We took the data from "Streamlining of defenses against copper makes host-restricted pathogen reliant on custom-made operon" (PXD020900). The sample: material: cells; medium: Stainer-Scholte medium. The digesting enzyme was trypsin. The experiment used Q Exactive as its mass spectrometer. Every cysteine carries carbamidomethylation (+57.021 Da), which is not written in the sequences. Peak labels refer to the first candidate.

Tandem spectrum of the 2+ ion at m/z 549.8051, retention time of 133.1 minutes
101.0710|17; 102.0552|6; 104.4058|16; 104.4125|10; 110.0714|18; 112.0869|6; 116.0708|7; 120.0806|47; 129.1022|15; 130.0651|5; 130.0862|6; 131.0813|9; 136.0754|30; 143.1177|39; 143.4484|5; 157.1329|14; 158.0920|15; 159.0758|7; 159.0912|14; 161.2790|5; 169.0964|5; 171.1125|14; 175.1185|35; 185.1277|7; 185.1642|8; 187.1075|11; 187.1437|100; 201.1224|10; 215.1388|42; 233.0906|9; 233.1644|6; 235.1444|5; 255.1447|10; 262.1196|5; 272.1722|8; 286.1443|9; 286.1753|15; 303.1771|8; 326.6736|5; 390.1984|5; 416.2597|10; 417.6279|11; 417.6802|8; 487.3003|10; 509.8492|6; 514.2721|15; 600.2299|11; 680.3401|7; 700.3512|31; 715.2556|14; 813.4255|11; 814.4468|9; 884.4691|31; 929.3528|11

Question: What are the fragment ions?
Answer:
  175.1185 y1
  272.1722 y2
  514.2721 y4
  700.3512 y5
  884.4691 y7
  215.1388 b2
  286.1753 b3
  158.0920 y1-NH3
  255.1447 y2-NH3
  187.1437 a2
  157.1329 int. LA-CO
  185.1277 int. LA
  101.0710 imm(Q)
  112.0869 imm(R-NH3)
  159.0912 imm(W)

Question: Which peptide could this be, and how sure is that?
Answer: TLALWNQPR, near certain, 99%

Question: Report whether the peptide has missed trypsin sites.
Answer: Zero.

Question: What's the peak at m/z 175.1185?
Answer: m/z 175.1185 is assigned as y1, that is, the last residue (R), charge 1+.

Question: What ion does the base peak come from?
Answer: Identity of m/z 187.1437: a2 - the first 2 residues (TL), charge 1+, minus CO.

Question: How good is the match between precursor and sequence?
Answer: m/z (calc) = 549.8064; error = -2.3 ppm.